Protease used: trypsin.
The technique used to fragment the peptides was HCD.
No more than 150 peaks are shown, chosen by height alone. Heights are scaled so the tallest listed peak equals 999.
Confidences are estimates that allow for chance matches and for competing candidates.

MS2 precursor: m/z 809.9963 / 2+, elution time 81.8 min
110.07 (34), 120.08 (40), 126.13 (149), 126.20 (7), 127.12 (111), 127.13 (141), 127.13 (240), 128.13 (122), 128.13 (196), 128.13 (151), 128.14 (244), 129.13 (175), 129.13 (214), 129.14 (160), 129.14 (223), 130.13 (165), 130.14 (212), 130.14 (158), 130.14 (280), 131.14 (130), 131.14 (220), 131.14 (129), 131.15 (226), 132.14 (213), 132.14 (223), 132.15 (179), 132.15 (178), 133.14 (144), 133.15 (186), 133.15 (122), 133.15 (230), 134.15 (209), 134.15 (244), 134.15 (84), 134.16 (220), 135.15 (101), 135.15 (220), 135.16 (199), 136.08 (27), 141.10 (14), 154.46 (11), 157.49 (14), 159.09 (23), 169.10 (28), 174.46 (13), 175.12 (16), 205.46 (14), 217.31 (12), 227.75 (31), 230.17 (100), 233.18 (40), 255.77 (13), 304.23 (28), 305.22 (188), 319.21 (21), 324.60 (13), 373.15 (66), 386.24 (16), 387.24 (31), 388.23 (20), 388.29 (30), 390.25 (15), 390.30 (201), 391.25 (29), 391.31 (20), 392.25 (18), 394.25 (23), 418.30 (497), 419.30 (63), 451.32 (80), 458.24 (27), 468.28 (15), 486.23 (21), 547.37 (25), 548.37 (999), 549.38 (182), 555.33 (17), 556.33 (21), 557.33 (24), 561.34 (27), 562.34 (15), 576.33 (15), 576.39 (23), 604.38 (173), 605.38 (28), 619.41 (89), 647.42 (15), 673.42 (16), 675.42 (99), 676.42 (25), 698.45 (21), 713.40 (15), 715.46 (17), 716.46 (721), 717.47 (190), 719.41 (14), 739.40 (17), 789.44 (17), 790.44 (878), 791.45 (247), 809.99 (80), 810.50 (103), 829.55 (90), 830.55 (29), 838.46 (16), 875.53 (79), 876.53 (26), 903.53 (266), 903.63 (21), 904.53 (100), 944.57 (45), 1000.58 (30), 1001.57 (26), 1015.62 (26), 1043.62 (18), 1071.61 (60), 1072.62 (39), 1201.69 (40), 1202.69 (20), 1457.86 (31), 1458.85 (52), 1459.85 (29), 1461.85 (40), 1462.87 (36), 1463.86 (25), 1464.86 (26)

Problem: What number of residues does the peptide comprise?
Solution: 9 residues long.

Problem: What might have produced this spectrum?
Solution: [+304.2071]-IWADIPAPK[+304.2071]
Confidence: 0.99

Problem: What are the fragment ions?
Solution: reporter ion = 126.13; reporter ion = 127.12; reporter ion = 127.13; reporter ion = 127.13; reporter ion = 128.13; reporter ion = 128.13; reporter ion = 128.13; reporter ion = 128.14; reporter ion = 129.13; reporter ion = 129.13; reporter ion = 129.14; reporter ion = 129.14; reporter ion = 130.13; reporter ion = 130.14; reporter ion = 130.14; reporter ion = 130.14; reporter ion = 131.14; reporter ion = 131.14; reporter ion = 131.14; reporter ion = 131.15; reporter ion = 132.14; reporter ion = 132.14; reporter ion = 132.15; reporter ion = 132.15; reporter ion = 133.14; reporter ion = 133.15; reporter ion = 133.15; reporter ion = 133.15; reporter ion = 134.15; reporter ion = 134.15; reporter ion = 134.15; reporter ion = 134.16; reporter ion = 135.15; reporter ion = 135.15; reporter ion = 135.16; internal-PA-CO = 141.10; immonium W = 159.09; internal-PA = 169.10; intact tag = 305.22; internal-WAD = 373.15; a1 = 390.30; a1 isotope = 391.31; b1 = 418.30; b1 isotope = 419.30; y1 = 451.32; internal-WADI = 486.23; y2 = 548.37; y2 isotope = 549.38; a2 = 576.39; b2 = 604.38; b2 isotope = 605.38; y3 = 619.41; a3 = 647.42; b3 = 675.42; b3 isotope = 676.42; y4-H2O = 698.45; y4 = 716.46; y4 isotope = 717.47; b4 = 790.44; b4 isotope = 791.45; p++ = 809.99; p++ isotope = 810.50; y5 = 829.55; y5 isotope = 830.55; a5 = 875.53; a5 isotope = 876.53; b5 = 903.53; b5 isotope = 904.53; y6 = 944.57; b6 = 1000.58; y7 = 1015.62; a7 = 1043.62; b7 = 1071.61; b7 isotope = 1072.62; y8 = 1201.69; y8 isotope = 1202.69

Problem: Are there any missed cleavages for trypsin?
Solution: There are none.